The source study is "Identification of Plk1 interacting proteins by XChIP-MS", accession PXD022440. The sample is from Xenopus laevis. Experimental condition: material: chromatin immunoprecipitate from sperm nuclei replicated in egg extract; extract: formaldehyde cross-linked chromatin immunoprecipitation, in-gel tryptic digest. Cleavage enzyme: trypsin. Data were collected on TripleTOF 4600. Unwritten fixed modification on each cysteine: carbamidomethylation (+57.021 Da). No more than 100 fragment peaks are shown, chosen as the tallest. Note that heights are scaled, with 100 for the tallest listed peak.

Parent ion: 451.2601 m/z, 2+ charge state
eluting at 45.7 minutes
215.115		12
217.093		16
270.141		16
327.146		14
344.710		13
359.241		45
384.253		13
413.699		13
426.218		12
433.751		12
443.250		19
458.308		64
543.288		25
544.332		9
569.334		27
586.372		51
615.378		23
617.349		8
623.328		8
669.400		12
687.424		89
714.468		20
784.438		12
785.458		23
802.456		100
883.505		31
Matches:
1. VDTQVLAR [99%]
Calculated mass: 900.5029 Da | Share of listed intensity explained: 62% | Observed mass: 900.506 Da | Residues the ladder does not order: L6-R8
Peak assignments:
y3	359.241
y4	458.308
b5	543.288
y5-NH3	569.334
y5	586.372
y6-H2O	669.400
y6	687.424
y7-H2O	784.438
y7	802.456